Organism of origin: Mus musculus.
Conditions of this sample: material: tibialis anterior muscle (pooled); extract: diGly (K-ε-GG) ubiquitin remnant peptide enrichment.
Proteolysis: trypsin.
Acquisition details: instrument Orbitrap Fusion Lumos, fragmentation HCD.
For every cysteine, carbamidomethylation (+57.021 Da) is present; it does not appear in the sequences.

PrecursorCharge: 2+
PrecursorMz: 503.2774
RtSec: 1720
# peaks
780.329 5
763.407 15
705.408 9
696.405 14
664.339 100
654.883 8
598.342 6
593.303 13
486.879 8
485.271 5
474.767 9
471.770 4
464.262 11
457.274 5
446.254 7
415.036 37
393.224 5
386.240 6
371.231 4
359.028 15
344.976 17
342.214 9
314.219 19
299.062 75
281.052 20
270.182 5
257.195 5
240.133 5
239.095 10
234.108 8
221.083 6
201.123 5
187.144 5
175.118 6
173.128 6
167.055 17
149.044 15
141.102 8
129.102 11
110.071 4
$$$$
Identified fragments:
ion	m/z
y1	175.12
y3	393.22
y4	464.26
y5	593.30
y6	664.34
y7	763.41
b2	342.21
a2	314.22
Assignment: K(+114.04)VAEAFAR [very high]
Mass error: -0.1 ppm
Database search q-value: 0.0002
Protein match: Glycerol-3-phosphate dehydrogenase [NAD(+)], cytoplasmic (Gpd1, P13707)
Position in protein: 272-279
Measured neutral mass: 1004.540 Da